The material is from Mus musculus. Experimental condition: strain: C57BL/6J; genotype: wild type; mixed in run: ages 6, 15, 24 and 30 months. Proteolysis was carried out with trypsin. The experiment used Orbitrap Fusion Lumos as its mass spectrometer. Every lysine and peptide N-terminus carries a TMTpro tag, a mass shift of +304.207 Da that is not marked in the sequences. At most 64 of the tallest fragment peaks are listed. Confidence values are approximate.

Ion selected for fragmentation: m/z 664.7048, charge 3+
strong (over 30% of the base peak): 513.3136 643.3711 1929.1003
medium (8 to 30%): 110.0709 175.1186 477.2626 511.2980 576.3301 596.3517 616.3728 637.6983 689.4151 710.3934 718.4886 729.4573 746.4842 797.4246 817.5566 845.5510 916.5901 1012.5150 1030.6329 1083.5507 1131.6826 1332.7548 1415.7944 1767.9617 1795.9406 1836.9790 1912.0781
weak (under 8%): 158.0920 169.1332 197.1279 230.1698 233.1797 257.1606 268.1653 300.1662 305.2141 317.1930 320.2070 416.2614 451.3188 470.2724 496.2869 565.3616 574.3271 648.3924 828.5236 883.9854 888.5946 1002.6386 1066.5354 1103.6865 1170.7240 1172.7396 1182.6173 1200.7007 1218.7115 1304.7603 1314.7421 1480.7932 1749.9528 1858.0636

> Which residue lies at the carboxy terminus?
R = arginine.

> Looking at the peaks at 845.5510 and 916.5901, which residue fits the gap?
The gap amounts to 71.0391; the matching residue is alanine (A) at residue mass 71.0371.

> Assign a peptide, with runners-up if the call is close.
RTALVANTSNM[Oxidation]PVAAR
Confidence: 0.99

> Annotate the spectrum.
158.09 [y1-NH3], 175.12 [y1], 257.16 [y5++], 268.17 [int PVA], 300.17 [y3-NH3], 305.21 [cleaved tag], 317.19 [y3], 416.26 [y4], 496.29 [y5-NH3], 513.31 [y5], 596.35 [y6-CH4SO], 616.37 [b3-NH3], 643.37 [p-CH4SO+++], 710.39 [y7-CH4SO], 718.49 [a4], 729.46 [b4-NH3], 746.48 [b4], 797.42 [y8-CH4SO], 817.56 [a5], 828.52 [b5-NH3], 845.55 [b5], 888.59 [a6], 916.59 [b6], 1002.64 [a7], 1012.52 [y10-CH4SO], 1030.63 [b7], 1083.55 [y11-CH4SO], 1103.69 [a8], 1131.68 [b8], 1182.62 [y12-CH4SO], 1200.70 [b9-H2O], 1218.71 [b9], 1304.76 [a10], 1314.74 [b10-H2O], 1332.75 [b10], 1415.79 [b11-CH4SO]

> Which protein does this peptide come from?
V-type proton ATPase catalytic subunit A (Atp6v1a, P50516), residues 308 to 323.

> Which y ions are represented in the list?
y1, y3, y4 and y5.

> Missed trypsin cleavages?
After R1; 1 in total.

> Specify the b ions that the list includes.
b4, b5, b6, b7, b8, b9 and b10.